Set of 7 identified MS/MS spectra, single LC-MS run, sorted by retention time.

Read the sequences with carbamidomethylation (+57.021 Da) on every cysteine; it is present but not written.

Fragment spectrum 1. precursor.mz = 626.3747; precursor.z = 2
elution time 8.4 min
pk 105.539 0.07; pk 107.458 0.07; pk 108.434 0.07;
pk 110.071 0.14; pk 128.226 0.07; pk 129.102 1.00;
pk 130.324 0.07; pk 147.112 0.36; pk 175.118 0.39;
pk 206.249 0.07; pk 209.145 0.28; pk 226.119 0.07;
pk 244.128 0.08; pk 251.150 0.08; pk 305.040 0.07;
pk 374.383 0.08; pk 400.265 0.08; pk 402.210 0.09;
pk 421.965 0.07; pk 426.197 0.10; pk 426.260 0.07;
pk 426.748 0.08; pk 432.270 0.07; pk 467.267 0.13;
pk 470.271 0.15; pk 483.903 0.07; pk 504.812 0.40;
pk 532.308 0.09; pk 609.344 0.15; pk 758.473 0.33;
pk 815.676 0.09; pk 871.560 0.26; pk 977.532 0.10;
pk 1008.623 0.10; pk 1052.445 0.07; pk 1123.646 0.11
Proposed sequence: KDHLLLEQKK
Match confidence: 0.99
Fragment assignments:
pk 105.539 0.07 <?>; pk 107.458 0.07 <?>; pk 108.434 0.07 <?>;
pk 110.071 0.14 <imm. H>; pk 128.226 0.07 <?>; pk 129.102 1.00 <y1-H2O>;
pk 130.324 0.07 <?>; pk 147.112 0.36 <y1>; pk 175.118 0.39 <?>;
pk 206.249 0.07 <?>; pk 209.145 0.28 <?>; pk 226.119 0.07 <b2-H2O>;
pk 244.128 0.08 <b2>; pk 251.150 0.08 <?>; pk 305.040 0.07 <?>;
pk 374.383 0.08 <?>; pk 400.265 0.08 <?>; pk 402.210 0.09 <?>;
pk 421.965 0.07 <?>; pk 426.197 0.10 <?>; pk 426.260 0.07 <?>;
pk 426.748 0.08 <?>; pk 432.270 0.07 <?>; pk 467.267 0.13 <?>;
pk 470.271 0.15 <?>; pk 483.903 0.07 <?>; pk 504.812 0.40 <y8²⁺>;
pk 532.308 0.09 <y4>; pk 609.344 0.15 <?>; pk 758.473 0.33 <y6>;
pk 815.676 0.09 <?>; pk 871.560 0.26 <y7>; pk 977.532 0.10 <b8>;
pk 1008.623 0.10 <y8>; pk 1052.445 0.07 <?>; pk 1123.646 0.11 <y9>

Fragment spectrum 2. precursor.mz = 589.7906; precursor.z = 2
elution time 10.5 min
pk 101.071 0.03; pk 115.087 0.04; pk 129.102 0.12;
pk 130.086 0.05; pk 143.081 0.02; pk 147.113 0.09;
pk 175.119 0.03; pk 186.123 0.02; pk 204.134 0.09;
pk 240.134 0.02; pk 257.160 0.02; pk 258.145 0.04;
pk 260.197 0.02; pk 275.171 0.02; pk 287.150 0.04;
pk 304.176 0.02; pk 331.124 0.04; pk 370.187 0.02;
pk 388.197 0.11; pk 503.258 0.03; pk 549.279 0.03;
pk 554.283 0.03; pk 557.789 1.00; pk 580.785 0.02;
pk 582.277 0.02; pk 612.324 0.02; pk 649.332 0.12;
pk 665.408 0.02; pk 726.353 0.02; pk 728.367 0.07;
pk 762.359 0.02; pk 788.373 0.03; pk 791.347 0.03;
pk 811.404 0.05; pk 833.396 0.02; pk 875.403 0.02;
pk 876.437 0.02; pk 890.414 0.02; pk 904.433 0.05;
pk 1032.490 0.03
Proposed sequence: FRM[Oxidation]PQPSSGR
Match confidence: 0.90
Fragment assignments:
pk 101.071 0.03 <imm. Q>; pk 115.087 0.04 <?>; pk 129.102 0.12 <?>;
pk 130.086 0.05 <?>; pk 143.081 0.02 <?>; pk 147.113 0.09 <?>;
pk 175.119 0.03 <y1>; pk 186.123 0.02 <?>; pk 204.134 0.09 <?>;
pk 240.134 0.02 <?>; pk 257.160 0.02 <?>; pk 258.145 0.04 <?>;
pk 260.197 0.02 <?>; pk 275.171 0.02 <?>; pk 287.150 0.04 <b2-NH3>;
pk 304.176 0.02 <b2>; pk 331.124 0.04 <?>; pk 370.187 0.02 <?>;
pk 388.197 0.11 <y4-H2O>; pk 503.258 0.03 <y5>; pk 549.279 0.03 <?>;
pk 554.283 0.03 <?>; pk 557.789 1.00 <p-CH4SO²⁺>; pk 580.785 0.02 <p-H2O²⁺>;
pk 582.277 0.02 <?>; pk 612.324 0.02 <b5-CH4SO>; pk 649.332 0.12 <?>;
pk 665.408 0.02 <?>; pk 726.353 0.02 <?>; pk 728.367 0.07 <y7>;
pk 762.359 0.02 <?>; pk 788.373 0.03 <?>; pk 791.347 0.03 <?>;
pk 811.404 0.05 <y8-CH4SO>; pk 833.396 0.02 <?>; pk 875.403 0.02 <y8>;
pk 876.437 0.02 <?>; pk 890.414 0.02 <?>; pk 904.433 0.05 <?>;
pk 1032.490 0.03 <?>

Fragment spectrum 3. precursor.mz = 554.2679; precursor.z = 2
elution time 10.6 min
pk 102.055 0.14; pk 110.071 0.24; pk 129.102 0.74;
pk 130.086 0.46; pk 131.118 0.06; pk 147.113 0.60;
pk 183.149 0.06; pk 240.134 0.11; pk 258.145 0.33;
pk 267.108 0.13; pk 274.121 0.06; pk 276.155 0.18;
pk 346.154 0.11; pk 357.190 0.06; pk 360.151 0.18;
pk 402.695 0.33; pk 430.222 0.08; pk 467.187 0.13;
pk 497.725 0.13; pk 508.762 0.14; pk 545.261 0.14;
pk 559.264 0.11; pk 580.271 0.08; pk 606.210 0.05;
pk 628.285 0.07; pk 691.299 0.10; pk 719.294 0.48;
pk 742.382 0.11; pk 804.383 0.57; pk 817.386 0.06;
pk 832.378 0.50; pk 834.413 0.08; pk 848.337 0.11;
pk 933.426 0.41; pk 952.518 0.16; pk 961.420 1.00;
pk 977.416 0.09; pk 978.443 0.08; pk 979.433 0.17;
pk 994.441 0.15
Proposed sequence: LCRECLEK
Match confidence: 0.99
Fragment assignments:
pk 102.055 0.14 <imm. E>; pk 110.071 0.24 <?>; pk 129.102 0.74 <y1-H2O>;
pk 130.086 0.46 <y1-NH3>; pk 131.118 0.06 <?>; pk 147.113 0.60 <y1>;
pk 183.149 0.06 <?>; pk 240.134 0.11 <?>; pk 258.145 0.33 <y2-H2O>;
pk 267.108 0.13 <?>; pk 274.121 0.06 <b2>; pk 276.155 0.18 <y2>;
pk 346.154 0.11 <?>; pk 357.190 0.06 <?>; pk 360.151 0.18 <b5²⁺>;
pk 402.695 0.33 <?>; pk 430.222 0.08 <b3>; pk 467.187 0.13 <?>;
pk 497.725 0.13 <y7²⁺>; pk 508.762 0.14 <?>; pk 545.261 0.14 <p-H2O²⁺>;
pk 559.264 0.11 <b4>; pk 580.271 0.08 <?>; pk 606.210 0.05 <int(CREC)>;
pk 628.285 0.07 <?>; pk 691.299 0.10 <a5>; pk 719.294 0.48 <b5>;
pk 742.382 0.11 <?>; pk 804.383 0.57 <a6>; pk 817.386 0.06 <y6-NH3>;
pk 832.378 0.50 <b6>; pk 834.413 0.08 <y6>; pk 848.337 0.11 <?>;
pk 933.426 0.41 <a7>; pk 952.518 0.16 <?>; pk 961.420 1.00 <b7>;
pk 977.416 0.09 <y7-NH3>; pk 978.443 0.08 <?>; pk 979.433 0.17 <?>;
pk 994.441 0.15 <y7>

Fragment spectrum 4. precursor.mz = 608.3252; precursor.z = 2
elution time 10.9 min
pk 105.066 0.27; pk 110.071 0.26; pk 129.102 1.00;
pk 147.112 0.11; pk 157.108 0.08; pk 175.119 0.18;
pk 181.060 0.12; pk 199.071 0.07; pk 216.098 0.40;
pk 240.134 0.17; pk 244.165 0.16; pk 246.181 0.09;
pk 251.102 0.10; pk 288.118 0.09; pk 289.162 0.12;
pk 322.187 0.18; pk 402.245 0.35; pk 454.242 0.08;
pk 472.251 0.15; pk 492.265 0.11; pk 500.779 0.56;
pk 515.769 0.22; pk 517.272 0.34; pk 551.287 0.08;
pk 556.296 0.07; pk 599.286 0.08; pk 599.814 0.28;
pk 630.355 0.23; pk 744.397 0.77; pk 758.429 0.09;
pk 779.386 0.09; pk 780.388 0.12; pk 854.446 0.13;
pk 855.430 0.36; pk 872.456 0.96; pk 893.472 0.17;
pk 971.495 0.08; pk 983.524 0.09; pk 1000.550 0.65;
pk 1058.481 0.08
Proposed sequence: SQKQNIDINR
Match confidence: 0.99
Fragment assignments:
pk 105.066 0.27 <?>; pk 110.071 0.26 <?>; pk 129.102 1.00 <?>;
pk 147.112 0.11 <?>; pk 157.108 0.08 <y1-H2O>; pk 175.119 0.18 <y1>;
pk 181.060 0.12 <?>; pk 199.071 0.07 <b2-NH3>; pk 216.098 0.40 <b2>;
pk 240.134 0.17 <?>; pk 244.165 0.16 <?>; pk 246.181 0.09 <?>;
pk 251.102 0.10 <?>; pk 288.118 0.09 <?>; pk 289.162 0.12 <y2>;
pk 322.187 0.18 <?>; pk 402.245 0.35 <y3>; pk 454.242 0.08 <b4-H2O>;
pk 472.251 0.15 <b4>; pk 492.265 0.11 <y8-NH3²⁺>; pk 500.779 0.56 <y8²⁺>;
pk 515.769 0.22 <?>; pk 517.272 0.34 <y4>; pk 551.287 0.08 <?>;
pk 556.296 0.07 <y9-NH3²⁺>; pk 599.286 0.08 <?>; pk 599.814 0.28 <p-NH3²⁺>;
pk 630.355 0.23 <y5>; pk 744.397 0.77 <y6>; pk 758.429 0.09 <?>;
pk 779.386 0.09 <?>; pk 780.388 0.12 <?>; pk 854.446 0.13 <y7-H2O>;
pk 855.430 0.36 <y7-NH3>; pk 872.456 0.96 <y7>; pk 893.472 0.17 <?>;
pk 971.495 0.08 <?>; pk 983.524 0.09 <y8-NH3>; pk 1000.550 0.65 <y8>;
pk 1058.481 0.08 <?>

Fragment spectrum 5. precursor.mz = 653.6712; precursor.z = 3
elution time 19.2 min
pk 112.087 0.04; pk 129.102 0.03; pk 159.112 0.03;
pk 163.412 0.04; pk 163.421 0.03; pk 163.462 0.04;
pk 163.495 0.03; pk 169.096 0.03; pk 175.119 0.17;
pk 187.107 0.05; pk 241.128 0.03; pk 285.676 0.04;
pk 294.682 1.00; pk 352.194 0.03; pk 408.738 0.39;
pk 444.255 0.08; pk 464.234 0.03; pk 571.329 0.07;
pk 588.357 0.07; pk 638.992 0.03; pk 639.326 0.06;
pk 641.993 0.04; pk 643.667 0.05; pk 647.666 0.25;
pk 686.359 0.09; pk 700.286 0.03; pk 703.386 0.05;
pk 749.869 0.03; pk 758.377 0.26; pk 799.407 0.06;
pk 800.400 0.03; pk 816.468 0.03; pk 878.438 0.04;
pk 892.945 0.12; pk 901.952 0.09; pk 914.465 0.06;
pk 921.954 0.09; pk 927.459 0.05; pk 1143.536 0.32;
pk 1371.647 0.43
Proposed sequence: VSTRPSGNQTDLDGSLRR
Match confidence: 0.90
Fragment assignments:
pk 112.087 0.04 <imm. R-NH3>; pk 129.102 0.03 <?>; pk 159.112 0.03 <a2>;
pk 163.412 0.04 <?>; pk 163.421 0.03 <?>; pk 163.462 0.04 <?>;
pk 163.495 0.03 <?>; pk 169.096 0.03 <b2-H2O>; pk 175.119 0.17 <y1>;
pk 187.107 0.05 <b2>; pk 241.128 0.03 <?>; pk 285.676 0.04 <y5-H2O²⁺>;
pk 294.682 1.00 <y5²⁺>; pk 352.194 0.03 <y6²⁺>; pk 408.738 0.39 <y7²⁺>;
pk 444.255 0.08 <b4>; pk 464.234 0.03 <b9²⁺>; pk 571.329 0.07 <y5-NH3>;
pk 588.357 0.07 <y5>; pk 638.992 0.03 <?>; pk 639.326 0.06 <?>;
pk 641.993 0.04 <?>; pk 643.667 0.05 <?>; pk 647.666 0.25 <p-H2O³⁺>;
pk 686.359 0.09 <y6-NH3>; pk 700.286 0.03 <?>; pk 703.386 0.05 <y6>;
pk 749.869 0.03 <y14-NH3²⁺>; pk 758.377 0.26 <y14²⁺>; pk 799.407 0.06 <b8>;
pk 800.400 0.03 <?>; pk 816.468 0.03 <y7>; pk 878.438 0.04 <y16-NH3²⁺>;
pk 892.945 0.12 <b17²⁺>; pk 901.952 0.09 <?>; pk 914.465 0.06 <y8-NH3>;
pk 921.954 0.09 <y17-NH3²⁺>; pk 927.459 0.05 <b9>; pk 1143.536 0.32 <b11>;
pk 1371.647 0.43 <b13>

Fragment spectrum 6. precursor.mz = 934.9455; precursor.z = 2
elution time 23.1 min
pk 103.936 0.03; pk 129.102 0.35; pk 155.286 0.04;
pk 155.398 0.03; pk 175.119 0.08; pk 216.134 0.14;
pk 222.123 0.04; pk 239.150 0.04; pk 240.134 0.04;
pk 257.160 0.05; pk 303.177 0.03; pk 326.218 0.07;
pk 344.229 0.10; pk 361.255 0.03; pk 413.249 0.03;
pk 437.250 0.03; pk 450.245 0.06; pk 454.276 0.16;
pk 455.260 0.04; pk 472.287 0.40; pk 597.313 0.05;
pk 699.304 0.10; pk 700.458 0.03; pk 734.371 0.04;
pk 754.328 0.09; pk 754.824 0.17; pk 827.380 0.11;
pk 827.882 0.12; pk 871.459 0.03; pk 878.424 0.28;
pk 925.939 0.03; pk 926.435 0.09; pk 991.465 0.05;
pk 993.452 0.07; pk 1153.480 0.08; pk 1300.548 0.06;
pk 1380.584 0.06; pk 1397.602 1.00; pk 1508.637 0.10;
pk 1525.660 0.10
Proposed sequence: SKKQPFCDGSHFFQR
Match confidence: 0.99
Fragment assignments:
pk 103.936 0.03 <?>; pk 129.102 0.35 <?>; pk 155.286 0.04 <?>;
pk 155.398 0.03 <?>; pk 175.119 0.08 <y1>; pk 216.134 0.14 <b2>;
pk 222.123 0.04 <?>; pk 239.150 0.04 <?>; pk 240.134 0.04 <?>;
pk 257.160 0.05 <int(KQ)>; pk 303.177 0.03 <y2>; pk 326.218 0.07 <b3-H2O>;
pk 344.229 0.10 <b3>; pk 361.255 0.03 <?>; pk 413.249 0.03 <?>;
pk 437.250 0.03 <?>; pk 450.245 0.06 <y3>; pk 454.276 0.16 <b4-H2O>;
pk 455.260 0.04 <b4-NH3>; pk 472.287 0.40 <b4>; pk 597.313 0.05 <y4>;
pk 699.304 0.10 <y11²⁺>; pk 700.458 0.03 <?>; pk 734.371 0.04 <y5>;
pk 754.328 0.09 <y12-H2O²⁺>; pk 754.824 0.17 <y12-NH3²⁺>; pk 827.380 0.11 <y13²⁺>;
pk 827.882 0.12 <y13²⁺ iso1>; pk 871.459 0.03 <?>; pk 878.424 0.28 <y7>;
pk 925.939 0.03 <p-H2O²⁺>; pk 926.435 0.09 <p-NH3²⁺>; pk 991.465 0.05 <b8>;
pk 993.452 0.07 <y8>; pk 1153.480 0.08 <y9>; pk 1300.548 0.06 <y10>;
pk 1380.584 0.06 <y11-NH3>; pk 1397.602 1.00 <y11>; pk 1508.637 0.10 <y12-NH3>;
pk 1525.660 0.10 <y12>

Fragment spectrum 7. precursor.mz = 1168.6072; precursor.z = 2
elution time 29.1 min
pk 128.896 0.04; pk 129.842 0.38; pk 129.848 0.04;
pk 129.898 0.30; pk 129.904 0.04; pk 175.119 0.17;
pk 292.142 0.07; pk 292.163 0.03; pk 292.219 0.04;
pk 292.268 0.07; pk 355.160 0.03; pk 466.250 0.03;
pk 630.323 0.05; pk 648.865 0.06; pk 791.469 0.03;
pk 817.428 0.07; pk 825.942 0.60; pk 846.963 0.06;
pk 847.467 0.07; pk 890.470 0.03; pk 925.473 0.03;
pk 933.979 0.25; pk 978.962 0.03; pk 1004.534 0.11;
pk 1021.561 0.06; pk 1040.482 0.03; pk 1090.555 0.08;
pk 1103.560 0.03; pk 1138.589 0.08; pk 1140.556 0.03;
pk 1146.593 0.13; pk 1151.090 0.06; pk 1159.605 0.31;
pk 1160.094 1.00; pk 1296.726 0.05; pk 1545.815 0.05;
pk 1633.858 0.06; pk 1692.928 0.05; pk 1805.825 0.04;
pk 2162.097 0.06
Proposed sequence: INLESEPQEFKPIGTAHNRR
Match confidence: 0.90
Fragment assignments:
pk 128.896 0.04 <?>; pk 129.842 0.38 <?>; pk 129.848 0.04 <?>;
pk 129.898 0.30 <?>; pk 129.904 0.04 <?>; pk 175.119 0.17 <y1>;
pk 292.142 0.07 <?>; pk 292.163 0.03 <?>; pk 292.219 0.04 <?>;
pk 292.268 0.07 <?>; pk 355.160 0.03 <int(EPQ)>; pk 466.250 0.03 <?>;
pk 630.323 0.05 <int(PQEFK)>; pk 648.865 0.06 <y11²⁺>; pk 791.469 0.03 <?>;
pk 817.428 0.07 <y14-NH3²⁺>; pk 825.942 0.60 <y14²⁺>; pk 846.963 0.06 <?>;
pk 847.467 0.07 <?>; pk 890.470 0.03 <y15²⁺>; pk 925.473 0.03 <y16-NH3²⁺>;
pk 933.979 0.25 <y16²⁺>; pk 978.962 0.03 <?>; pk 1004.534 0.11 <y9-NH3>;
pk 1021.561 0.06 <y9>; pk 1040.482 0.03 <b9>; pk 1090.555 0.08 <?>;
pk 1103.560 0.03 <y19-NH3²⁺>; pk 1138.589 0.08 <?>; pk 1140.556 0.03 <?>;
pk 1146.593 0.13 <?>; pk 1151.090 0.06 <?>; pk 1159.605 0.31 <p-H2O²⁺>;
pk 1160.094 1.00 <p-NH3²⁺>; pk 1296.726 0.05 <y11>; pk 1545.815 0.05 <?>;
pk 1633.858 0.06 <y14-NH3>; pk 1692.928 0.05 <?>; pk 1805.825 0.04 <?>;
pk 2162.097 0.06 <b19>

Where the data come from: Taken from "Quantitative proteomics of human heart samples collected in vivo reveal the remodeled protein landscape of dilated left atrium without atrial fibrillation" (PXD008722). The biological material was derived from Homo sapiens. Recorded for this sample: material: right atrium biopsy; clinical group: mitral valve regurgitation; fraction: 3. Enzyme: trypsin. Instrument: Q Exactive (fragmentation by HCD).